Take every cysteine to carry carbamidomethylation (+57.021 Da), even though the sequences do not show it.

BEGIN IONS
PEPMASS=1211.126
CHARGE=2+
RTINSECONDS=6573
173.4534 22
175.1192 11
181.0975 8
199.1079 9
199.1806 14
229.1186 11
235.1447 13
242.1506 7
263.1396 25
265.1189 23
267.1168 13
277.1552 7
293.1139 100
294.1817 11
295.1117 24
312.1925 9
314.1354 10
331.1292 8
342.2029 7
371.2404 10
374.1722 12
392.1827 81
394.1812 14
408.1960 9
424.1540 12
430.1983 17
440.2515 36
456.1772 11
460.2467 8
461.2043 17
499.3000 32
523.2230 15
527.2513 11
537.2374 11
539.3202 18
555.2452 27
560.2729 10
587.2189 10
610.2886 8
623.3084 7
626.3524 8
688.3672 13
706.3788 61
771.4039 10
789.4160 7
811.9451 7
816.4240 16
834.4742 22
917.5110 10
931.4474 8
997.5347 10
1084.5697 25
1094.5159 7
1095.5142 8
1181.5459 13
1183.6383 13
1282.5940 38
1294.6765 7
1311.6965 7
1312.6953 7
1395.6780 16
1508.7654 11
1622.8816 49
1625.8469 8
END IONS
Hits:
1. YEVYMLPTLQVSYKPTDFVK [near certain, 98%]
Mods: none
Monoisotopic mass: 2420.2338 Da
Intensity explained: 69%
Bond coverage: 10 of 19
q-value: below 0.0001
Residues the ladder does not order: Y1-E2, M5-L6, P7-L9, P15-K20
Matched peaks:
m/z 181.10: internal-PT-H2O
m/z 199.11: internal-PT
m/z 229.12: internal-EV
m/z 235.14: internal-VY-CO
m/z 242.15: internal-LQ
m/z 263.14: internal-VY
m/z 265.12: a(2)
m/z 267.12: internal-YM-CO
m/z 293.11: b(2)
m/z 294.18: internal-LPT-H2O
m/z 295.11: internal-YM
m/z 312.19: internal-LPT
m/z 314.14: internal-PTD
m/z 374.17: b(3)-H2O
m/z 392.18: b(3)
m/z 394.18: internal-VYM
m/z 408.20: internal-YML
m/z 440.25: internal-PTLQ
m/z 461.20: internal-PTDF
m/z 523.22: internal-EVYM
m/z 527.25: a(4)
m/z 537.24: b(4)-H2O
m/z 539.32: internal-PTLQV
m/z 555.25: b(4)
m/z 560.27: internal-PTDFV
m/z 626.35: internal-PTLQVS
m/z 688.37: y(6)-H2O
m/z 706.38: y(6)
m/z 811.95: y(14)++
m/z 834.47: y(7)
m/z 997.53: y(8)
m/z 1084.57: y(9)
m/z 1183.64: y(10)
m/z 1294.68: y(11)-NH3
m/z 1311.70: y(11)
m/z 1312.70: y(11) iso1
m/z 1622.88: y(14)

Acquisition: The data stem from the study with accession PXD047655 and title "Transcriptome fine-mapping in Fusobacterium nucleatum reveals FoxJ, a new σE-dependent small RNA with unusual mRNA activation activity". The sample was prepared from Fusobacterium nucleatum subsp. nucleatum ATCC 23726. Sample conditions: strain: ATCC 23726; material: cells; genome: NZ_CP028109.1. The proteins had been digested by trypsin. Recorded with HCD fragmentation (instrument: Orbitrap Fusion).